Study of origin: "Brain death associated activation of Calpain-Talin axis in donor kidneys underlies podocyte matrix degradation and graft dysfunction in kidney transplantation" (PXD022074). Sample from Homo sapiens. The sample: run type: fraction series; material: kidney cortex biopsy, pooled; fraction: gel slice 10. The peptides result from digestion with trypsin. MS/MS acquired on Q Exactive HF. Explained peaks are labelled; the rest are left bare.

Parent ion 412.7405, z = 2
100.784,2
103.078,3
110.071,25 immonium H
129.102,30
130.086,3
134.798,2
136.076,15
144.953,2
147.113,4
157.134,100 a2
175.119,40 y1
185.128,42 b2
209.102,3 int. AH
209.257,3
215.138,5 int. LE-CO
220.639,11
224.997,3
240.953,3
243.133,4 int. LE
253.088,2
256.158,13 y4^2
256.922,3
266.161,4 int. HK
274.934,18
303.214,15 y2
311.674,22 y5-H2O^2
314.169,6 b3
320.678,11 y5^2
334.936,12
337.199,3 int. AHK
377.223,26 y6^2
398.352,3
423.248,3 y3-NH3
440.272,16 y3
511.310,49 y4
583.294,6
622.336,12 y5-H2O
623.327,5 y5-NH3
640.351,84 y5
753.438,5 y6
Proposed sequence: ALEAHKR, 99%
Formula: C35H61N13O10
Monoisotopic mass: 823.4664 Da
Mass error: +0.0 ppm
Share of listed intensity explained: 80%
Bond coverage: 6 of 6
From protein: Serine/threonine-protein phosphatase 2A 56 kDa regulatory subunit delta isoform (PPP2R5D, Q14738)
Position in protein: 584-590
Order taken from the database: none